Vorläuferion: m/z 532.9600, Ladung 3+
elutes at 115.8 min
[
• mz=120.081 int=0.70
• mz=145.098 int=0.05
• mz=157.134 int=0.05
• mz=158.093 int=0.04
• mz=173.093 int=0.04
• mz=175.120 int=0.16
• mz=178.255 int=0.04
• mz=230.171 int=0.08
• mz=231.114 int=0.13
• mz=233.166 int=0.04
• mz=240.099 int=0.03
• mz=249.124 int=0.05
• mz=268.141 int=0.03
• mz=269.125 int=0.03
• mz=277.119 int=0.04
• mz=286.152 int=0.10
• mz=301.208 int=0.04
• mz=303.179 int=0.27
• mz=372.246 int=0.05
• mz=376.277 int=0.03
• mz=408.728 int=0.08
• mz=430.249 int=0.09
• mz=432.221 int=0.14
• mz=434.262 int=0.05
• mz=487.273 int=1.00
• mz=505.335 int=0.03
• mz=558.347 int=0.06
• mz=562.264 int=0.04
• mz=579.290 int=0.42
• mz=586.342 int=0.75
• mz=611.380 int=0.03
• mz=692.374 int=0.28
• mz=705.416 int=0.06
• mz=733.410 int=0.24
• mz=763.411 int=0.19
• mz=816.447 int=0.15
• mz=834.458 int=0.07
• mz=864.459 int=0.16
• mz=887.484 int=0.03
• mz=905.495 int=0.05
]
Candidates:
#1 (tmt)-AADVFTALFEQR 0.99
Modifications: a TMT 6/10/11-plex tag on the N-terminus | Molecular formula: C70[13C]4H114N17[15N]O21 | Intensity explained: 91% | Observed mass: 1595.858 Da
Marked peaks: 120.081 = imm. F; 145.098 = int(TA-CO); 158.093 = y1-NH3; 173.093 = int(TA); 175.120 = y1; 230.171 = whole tag; 231.114 = int(FT-H2O); 249.124 = int(FT); 277.119 = int(FE); 286.152 = y2-NH3; 301.208 = b1; 303.179 = y2; 372.246 = b2; 432.221 = y3; 487.273 = b3; 558.347 = a4; 562.264 = y4-NH3; 579.290 = y4; 586.342 = b4; 692.374 = y5; 705.416 = a5; 733.410 = b5; 763.411 = y6; 816.447 = b6-H2O; 834.458 = b6; 864.459 = y7; 887.484 = b7-H2O; 905.495 = b7

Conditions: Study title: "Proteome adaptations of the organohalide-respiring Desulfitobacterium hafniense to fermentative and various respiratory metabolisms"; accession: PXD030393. The sample derives from Desulfitobacterium hafniense DCB-2. Sample details: strain: DCB-2; material: cells; extract: OFF-Gel peptide fraction; fraction: 01. Digested with trypsin. Measured on Orbitrap Fusion Lumos (HCD).